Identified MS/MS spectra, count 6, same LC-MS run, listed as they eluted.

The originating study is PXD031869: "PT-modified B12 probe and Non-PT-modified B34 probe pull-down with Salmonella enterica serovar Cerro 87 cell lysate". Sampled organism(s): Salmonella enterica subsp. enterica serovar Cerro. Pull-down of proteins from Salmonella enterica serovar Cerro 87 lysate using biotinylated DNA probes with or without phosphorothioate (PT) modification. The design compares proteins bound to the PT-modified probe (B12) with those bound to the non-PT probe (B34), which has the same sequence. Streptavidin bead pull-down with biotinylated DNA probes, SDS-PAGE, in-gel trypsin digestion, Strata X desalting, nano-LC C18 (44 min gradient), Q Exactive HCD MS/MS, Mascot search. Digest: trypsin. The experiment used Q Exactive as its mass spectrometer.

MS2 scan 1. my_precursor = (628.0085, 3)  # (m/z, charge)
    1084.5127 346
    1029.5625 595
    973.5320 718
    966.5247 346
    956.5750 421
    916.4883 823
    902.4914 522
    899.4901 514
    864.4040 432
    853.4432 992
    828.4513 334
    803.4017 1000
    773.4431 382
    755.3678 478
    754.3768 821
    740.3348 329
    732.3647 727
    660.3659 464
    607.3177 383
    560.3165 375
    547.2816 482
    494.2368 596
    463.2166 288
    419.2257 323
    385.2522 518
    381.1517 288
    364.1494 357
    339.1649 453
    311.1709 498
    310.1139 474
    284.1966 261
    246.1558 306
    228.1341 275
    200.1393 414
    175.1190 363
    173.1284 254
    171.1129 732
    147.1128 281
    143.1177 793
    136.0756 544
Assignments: 147.1128 -> y1 +K, 560.3165 -> y4 +HIY, 732.3647 -> y6 +GD, 803.4017 -> y7 +A, 916.4883 -> y8 +L, 1029.5625 -> y9 +I, 754.3768 -> b6, 853.4432 -> b7 +V, 966.5247 -> b8 +I, 310.1139 -> internal GDH, 364.1494 -> internal AEY, 381.1517 -> internal AGDH, 463.2166 -> internal AEYV, 136.0756 -> imm(Y)
Hits:
- YKAEYVVILAGDHIYK: 90%
Modifications: none | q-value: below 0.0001

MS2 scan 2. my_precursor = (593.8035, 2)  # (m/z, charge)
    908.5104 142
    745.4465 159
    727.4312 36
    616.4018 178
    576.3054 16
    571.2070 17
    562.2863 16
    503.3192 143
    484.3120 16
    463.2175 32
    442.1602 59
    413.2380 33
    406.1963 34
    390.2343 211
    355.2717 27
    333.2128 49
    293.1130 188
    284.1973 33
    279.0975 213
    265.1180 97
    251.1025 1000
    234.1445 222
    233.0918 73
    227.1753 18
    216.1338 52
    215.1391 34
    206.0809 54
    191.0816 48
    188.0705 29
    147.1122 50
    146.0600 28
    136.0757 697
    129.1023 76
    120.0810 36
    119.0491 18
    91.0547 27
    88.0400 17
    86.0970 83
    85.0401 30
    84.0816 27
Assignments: 147.1122 -> y1 +K, 234.1445 -> y2 +S, 333.2128 -> y3 +V, 390.2343 -> y4 +G, 503.3192 -> y5 +L, 616.4018 -> y6 +I, 745.4465 -> y7 +E, 908.5104 -> y8 +Y, 279.0975 -> b2 +DY, 442.1602 -> b3 +Y, 571.2070 -> b4 +E, 129.1023 -> y1-18, 216.1338 -> y2-18, 727.4312 -> y7-18, 88.0400 -> a1, 251.1025 -> a2, 227.1753 -> internal IL, 265.1180 -> internal YE-28, 284.1973 -> internal ILG, 293.1130 -> internal YE, 406.1963 -> internal YEI, 413.2380 -> internal EILG, 84.0816 -> imm(K-17), 86.0970 -> imm(L/I), 136.0757 -> imm(Y)
Hits:
- DYYEILGVSK: 99%
Modifications: none | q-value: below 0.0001

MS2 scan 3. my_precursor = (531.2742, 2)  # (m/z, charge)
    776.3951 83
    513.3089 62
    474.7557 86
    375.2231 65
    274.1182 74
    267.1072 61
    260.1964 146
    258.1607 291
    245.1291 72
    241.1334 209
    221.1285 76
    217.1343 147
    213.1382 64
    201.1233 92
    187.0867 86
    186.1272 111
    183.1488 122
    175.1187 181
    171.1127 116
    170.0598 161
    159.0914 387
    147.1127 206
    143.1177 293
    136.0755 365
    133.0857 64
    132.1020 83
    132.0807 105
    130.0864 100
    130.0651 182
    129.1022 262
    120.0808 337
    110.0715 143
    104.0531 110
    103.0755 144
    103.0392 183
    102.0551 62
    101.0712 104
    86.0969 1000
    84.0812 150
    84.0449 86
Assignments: 147.1127 -> y1 +K, 260.1964 -> y2 +L, 375.2231 -> y3 +D, 776.3951 -> y6 +SWQ, 129.1022 -> y1-18, 130.0864 -> y1-17, 258.1607 -> a2, 84.0449 -> imm(Q-17), 84.0812 -> imm(K-17), 86.0969 -> imm(L/I), 101.0712 -> imm(Q), 159.0914 -> imm(W)
Hits:
- WVSWQDLK: 98%
Modifications: none | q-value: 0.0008

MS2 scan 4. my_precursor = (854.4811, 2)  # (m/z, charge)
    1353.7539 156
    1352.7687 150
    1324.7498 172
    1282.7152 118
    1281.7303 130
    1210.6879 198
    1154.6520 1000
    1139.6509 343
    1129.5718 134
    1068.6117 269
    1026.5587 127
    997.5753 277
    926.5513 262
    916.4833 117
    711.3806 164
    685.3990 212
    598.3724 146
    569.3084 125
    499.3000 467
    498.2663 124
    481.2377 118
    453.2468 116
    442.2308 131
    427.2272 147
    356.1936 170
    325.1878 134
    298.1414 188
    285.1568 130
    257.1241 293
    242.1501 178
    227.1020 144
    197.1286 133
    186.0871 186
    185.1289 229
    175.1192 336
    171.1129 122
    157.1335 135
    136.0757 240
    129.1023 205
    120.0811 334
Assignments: 175.1192 -> y1 +R, 499.3000 -> y5, 598.3724 -> y6 +V, 685.3990 -> y7 +S, 926.5513 -> y10 +AGL, 997.5753 -> y11 +A, 1068.6117 -> y12 +A, 1139.6509 -> y13 +A, 1210.6879 -> y14 +A, 1281.7303 -> y15 +A, 1352.7687 -> y16 +A, 186.0871 -> b2 +AN, 257.1241 -> b3 +A, 356.1936 -> b4 +V, 427.2272 -> b5 +A, 498.2663 -> b6 +A, 569.3084 -> b7 +A, 711.3806 -> b9 +AA, 481.2377 -> b6-17, 171.1129 -> internal AV, 197.1286 -> internal VP, 242.1501 -> internal AVA, 285.1568 -> internal NAV, 325.1878 -> internal PGVA
Hits:
- ANAVAAAAAAAGLSVPGVAR: 99%
Modifications: none | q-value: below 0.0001

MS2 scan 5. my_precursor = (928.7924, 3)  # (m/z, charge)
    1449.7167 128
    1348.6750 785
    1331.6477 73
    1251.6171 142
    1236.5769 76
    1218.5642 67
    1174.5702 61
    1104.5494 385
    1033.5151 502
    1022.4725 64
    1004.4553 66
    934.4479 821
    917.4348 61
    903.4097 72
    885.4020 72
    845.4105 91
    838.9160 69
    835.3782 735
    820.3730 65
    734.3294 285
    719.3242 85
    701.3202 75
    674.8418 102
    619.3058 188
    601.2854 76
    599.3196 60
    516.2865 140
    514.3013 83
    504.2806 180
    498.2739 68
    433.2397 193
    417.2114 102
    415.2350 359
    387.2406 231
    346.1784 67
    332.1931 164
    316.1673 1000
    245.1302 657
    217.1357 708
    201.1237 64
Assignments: 332.1931 -> y3 +GQK, 433.2397 -> y4 +T, 504.2806 -> y5 +A, 619.3058 -> y6 +D, 734.3294 -> y7 +D, 835.3782 -> y8 +T, 934.4479 -> y9 +V, 1033.5151 -> y10 +V, 1104.5494 -> y11 +A, 1251.6171 -> y12 +F, 1348.6750 -> y13 +P, 674.8418 -> y13(2+), 1449.7167 -> y14 +T, 245.1302 -> b2 +MI, 316.1673 -> b3 +A, 415.2350 -> b4 +V, 516.2865 -> b5 +T, 1236.5769 -> b13, 601.2854 -> y6-18, 917.4348 -> y9-17, 1331.6477 -> y13-17, 498.2739 -> b5-18, 599.3196 -> b6-18, 1218.5642 -> b13-18, 217.1357 -> a2, 387.2406 -> a4, 201.1237 -> internal VT, 346.1784 -> internal TPF, 417.2114 -> internal TPFA, 514.3013 -> internal PFAVV
Hits:
- MIAVTTTSGTGSEVTPFAVVTDDATGQK: 99%
Modifications: none | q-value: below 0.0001

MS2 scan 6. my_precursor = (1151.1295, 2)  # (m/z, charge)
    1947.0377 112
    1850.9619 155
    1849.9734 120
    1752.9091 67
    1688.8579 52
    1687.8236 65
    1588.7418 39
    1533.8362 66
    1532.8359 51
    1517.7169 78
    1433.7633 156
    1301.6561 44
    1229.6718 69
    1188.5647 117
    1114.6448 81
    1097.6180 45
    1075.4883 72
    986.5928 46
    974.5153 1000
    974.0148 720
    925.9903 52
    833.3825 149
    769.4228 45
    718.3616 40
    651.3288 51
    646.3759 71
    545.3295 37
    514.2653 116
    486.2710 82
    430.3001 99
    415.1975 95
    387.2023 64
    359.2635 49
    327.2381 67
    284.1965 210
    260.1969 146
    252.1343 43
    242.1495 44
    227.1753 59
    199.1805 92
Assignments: 260.1969 -> y2 +IK, 359.2635 -> y3 +V, 430.3001 -> y4 +A, 545.3295 -> y5 +D, 646.3759 -> y6 +T, 986.5928 -> y10, 1114.6448 -> y11 +Q, 1229.6718 -> y12 +D, 1433.7633 -> y14 +GF, 1532.8359 -> y15 +V, 1752.9091 -> y17 +GY, 1849.9734 -> y18 +P, 1947.0377 -> y19 +P, 974.0148 -> y19(2+), 227.1753 -> b2 +LI, 284.1965 -> b3 +G, 769.4228 -> b8, 1097.6180 -> y11-17, 199.1805 -> a2, 242.1495 -> internal IGA, 252.1343 -> internal PPG, 415.1975 -> internal PPGY, 514.2653 -> internal PPGYV, 974.5153 -> y19(2+)+i, 1533.8362 -> y15+i, 1850.9619 -> y18+i
Hits:
- LIGAPPGYVGFDQGGLLTDAVIK: 99%
Modifications: none | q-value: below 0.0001